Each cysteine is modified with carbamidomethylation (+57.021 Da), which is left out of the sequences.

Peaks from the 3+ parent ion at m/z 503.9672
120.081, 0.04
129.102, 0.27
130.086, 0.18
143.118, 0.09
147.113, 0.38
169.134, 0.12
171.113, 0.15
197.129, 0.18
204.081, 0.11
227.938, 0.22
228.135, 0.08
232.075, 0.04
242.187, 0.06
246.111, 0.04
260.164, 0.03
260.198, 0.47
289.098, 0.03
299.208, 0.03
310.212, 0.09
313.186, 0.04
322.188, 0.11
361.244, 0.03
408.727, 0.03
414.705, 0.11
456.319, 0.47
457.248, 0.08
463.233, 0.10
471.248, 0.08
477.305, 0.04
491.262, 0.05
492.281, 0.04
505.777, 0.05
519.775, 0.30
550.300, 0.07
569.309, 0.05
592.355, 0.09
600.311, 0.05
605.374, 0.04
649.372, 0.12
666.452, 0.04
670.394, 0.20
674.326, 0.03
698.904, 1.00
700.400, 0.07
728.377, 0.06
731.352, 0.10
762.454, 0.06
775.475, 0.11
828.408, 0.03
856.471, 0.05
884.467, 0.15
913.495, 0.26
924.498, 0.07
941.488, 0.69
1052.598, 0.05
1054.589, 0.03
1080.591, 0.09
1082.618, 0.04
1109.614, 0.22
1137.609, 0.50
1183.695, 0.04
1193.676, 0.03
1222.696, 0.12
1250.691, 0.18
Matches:
1) IGGVTERMPIPVIK [99%]
Mods: none | Molecular formula: C68H120N18O18S | Mass error: +3.2 ppm | Backbone bonds with an ion: 10 of 13 | From protein: Fumarate hydratase, mitochondrial (FH, G5BL29) | Organism: Heterocephalus glaber | Residues the ladder does not order: T5-E6, R7-M8, P11-V12
Peak assignments: 129.102 y1-H2O | 130.086 y1-NH3 | 143.118 a2 | 147.113 y1 | 169.134 int PV-CO | 171.113 b2 | 197.129 int PV | 228.135 b3 | 242.187 y2-H2O | 260.198 y2 | 310.212 int IPV | 456.319 y4 | 471.248 b9++ | 477.305 y8++ | 592.355 y10++ | 666.452 y6 | 670.394 y12++ | 698.904 y13++ | 913.495 a9 | 941.488 b9 | 1183.695 y10 | 1222.696 a12 | 1250.691 b12
Probably co-isolated: SGTLVIDFR [z=2] - 246.111 b3 | 322.188 y2 | 550.300 y4 | 649.372 y5 | 762.454 y6

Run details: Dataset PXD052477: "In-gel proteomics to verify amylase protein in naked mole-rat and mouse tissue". Organisms in this study: Mus musculus and Heterocephalus glaber. Recorded for this sample: extract: in-gel tryptic digest. Proteolysis was carried out with trypsin. Recorded with HCD fragmentation (instrument: Orbitrap Exploris 480).